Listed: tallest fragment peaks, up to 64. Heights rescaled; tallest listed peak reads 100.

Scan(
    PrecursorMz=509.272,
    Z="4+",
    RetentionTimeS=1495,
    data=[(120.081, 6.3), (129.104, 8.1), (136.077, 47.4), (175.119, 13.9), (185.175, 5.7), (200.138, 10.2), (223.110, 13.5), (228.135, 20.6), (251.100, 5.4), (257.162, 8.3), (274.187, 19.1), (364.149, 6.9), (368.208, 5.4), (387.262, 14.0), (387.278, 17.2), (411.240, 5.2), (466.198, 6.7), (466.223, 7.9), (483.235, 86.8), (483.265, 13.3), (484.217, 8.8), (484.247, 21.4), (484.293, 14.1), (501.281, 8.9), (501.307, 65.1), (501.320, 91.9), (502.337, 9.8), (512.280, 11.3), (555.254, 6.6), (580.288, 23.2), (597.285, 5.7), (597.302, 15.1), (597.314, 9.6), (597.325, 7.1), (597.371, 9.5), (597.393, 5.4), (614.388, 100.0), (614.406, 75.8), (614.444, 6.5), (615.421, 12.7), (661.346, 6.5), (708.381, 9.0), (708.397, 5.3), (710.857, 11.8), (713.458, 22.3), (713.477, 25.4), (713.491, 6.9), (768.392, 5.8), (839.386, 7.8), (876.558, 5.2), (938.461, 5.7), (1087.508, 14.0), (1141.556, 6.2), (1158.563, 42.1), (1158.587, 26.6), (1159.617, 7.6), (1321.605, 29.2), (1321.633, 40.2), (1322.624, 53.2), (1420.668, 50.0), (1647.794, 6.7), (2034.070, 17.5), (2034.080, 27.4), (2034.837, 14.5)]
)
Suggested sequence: RPNDPKSYEAYVLNIVR
Probability correct: 0.99
Competing matches: n/a
PTMs: none
Theoretical neutral mass: 2033.0694 Da
Intensity explained: 56%
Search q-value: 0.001
Taxon: Homo sapiens
Measured neutral mass: 2033.059 Da
Order not fixed by the main ion series: R1-N3, S7-E9
Fragment ions: 136.077 imm. Y, 175.119 y1, 200.138 internal-LN-28, 223.110 internal-SY-28, 228.135 internal-LN, 251.100 internal-SY, 257.162 y2-17, 274.187 y2, 364.149 internal-YEA, 368.208 b3, 387.278 y3, 466.198 b4-17, 483.235 b4, 484.247 b4 13C, 484.293 y4-17, 501.320 y4, 580.288 b5, 597.371 y5-17, 614.406 y5, 708.381 b6, 710.857 b12^2, 713.458 y6, 876.558 y7, 1087.508 b9, 1141.556 b10-17, 1158.563 b10, 1321.605 b11, 1420.668 b12, 1647.794 b14, 2034.080 p

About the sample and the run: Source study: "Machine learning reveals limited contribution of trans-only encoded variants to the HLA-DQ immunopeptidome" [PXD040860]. The sample comes from Homo sapiens. Experimental condition: run type: fraction series; strain: IHW09072; material: HLA-homozygous B lymphoblastoid cells; medium: RPMI with 15% fetal bovine serum and sodium pyruvate; extract: HLA-DQ-bound peptides (SPVL3 antibody affinity eluate); fraction: RP-HPLC fraction 24. Keep in mind that nobody digested this sample with a protease before measuring it. Data were collected on TripleTOF 5600.